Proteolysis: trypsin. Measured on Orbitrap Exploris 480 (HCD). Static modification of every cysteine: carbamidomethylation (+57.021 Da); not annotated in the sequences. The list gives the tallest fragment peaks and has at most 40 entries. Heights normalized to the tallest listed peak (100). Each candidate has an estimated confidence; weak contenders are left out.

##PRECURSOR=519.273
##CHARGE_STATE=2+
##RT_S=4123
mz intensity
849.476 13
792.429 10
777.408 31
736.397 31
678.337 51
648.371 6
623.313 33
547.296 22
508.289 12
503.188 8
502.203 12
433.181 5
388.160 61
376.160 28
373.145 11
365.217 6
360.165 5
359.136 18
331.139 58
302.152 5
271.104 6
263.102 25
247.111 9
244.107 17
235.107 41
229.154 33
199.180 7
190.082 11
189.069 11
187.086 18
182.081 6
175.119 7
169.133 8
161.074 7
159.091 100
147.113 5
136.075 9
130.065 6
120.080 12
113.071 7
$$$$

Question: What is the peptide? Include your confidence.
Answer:
  GMIIDVFSR	0.99

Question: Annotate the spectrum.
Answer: 120.080 [imm(F)], 161.074 [a2], 175.119 [y1], 189.069 [b2], 302.152 [b3], 508.289 [y4], 623.313 [y5], 736.397 [y6], 849.476 [y7]